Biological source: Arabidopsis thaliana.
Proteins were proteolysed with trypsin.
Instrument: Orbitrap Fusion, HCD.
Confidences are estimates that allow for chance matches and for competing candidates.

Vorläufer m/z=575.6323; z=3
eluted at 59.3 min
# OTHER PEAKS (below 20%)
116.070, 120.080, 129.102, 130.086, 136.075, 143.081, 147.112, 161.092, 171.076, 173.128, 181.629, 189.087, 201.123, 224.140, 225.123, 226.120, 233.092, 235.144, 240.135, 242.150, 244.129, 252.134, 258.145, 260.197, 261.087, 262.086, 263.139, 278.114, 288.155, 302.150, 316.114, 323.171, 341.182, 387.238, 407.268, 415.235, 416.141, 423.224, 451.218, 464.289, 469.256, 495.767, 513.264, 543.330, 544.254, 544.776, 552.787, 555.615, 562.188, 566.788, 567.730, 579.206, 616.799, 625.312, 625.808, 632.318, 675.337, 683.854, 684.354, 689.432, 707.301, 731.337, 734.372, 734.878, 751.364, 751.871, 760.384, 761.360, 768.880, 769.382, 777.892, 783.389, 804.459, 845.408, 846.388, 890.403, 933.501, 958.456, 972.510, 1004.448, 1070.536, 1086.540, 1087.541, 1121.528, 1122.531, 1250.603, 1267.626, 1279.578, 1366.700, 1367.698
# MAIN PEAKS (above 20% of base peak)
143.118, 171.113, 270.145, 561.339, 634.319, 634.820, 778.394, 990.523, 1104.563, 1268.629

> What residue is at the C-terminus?
Lysine (K).

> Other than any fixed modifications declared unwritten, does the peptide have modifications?
No, there is none to report.

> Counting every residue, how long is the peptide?
16 residues.

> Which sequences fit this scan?
AVSTVYNGEDKPGFLK, firm

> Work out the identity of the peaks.
  120.080 imm F
  129.102 y1-H2O
  130.086 y1-NH3
  136.075 imm Y
  143.118 a2
  147.112 y1
  161.092 int(ST-CO)
  171.076 int(ST-H2O)
  171.113 b2
  173.128 int(TV-CO)
  189.087 int(ST)
  201.123 int(TV)
  235.144 int(VY-CO)
  240.135 b3-H2O
  244.129 int(DK)
  258.145 b3
  260.197 y2
  263.139 int(VY)
  270.145 int(VST-H2O)
  278.114 int(YN)
  288.155 int(VST)
  302.150 int(PGF)
  341.182 b4-H2O
  407.268 y3
  415.235 int(PGFL)
  416.141 int(NGED)
  451.218 int(STVY)
  464.289 y4
  495.767 y9++
  552.787 y10++
  561.339 y5
  625.312 y11-H2O++
  625.808 y11-NH3++
  634.319 y11++
  634.820 y11++ M+1
  675.337 y12-NH3++
  683.854 y12++
  684.354 y12++ M+1
  689.432 y6
  734.372 y13++
  768.880 y14-H2O++
  769.382 y14-NH3++
  777.892 y14++
  804.459 y7
  933.501 y8
  972.510 y9-H2O
  990.523 y9
  1087.541 y10-NH3
  1104.563 y10
  1250.603 y11-NH3
  1267.626 y11
  1268.629 y11 M+1
  1366.700 y12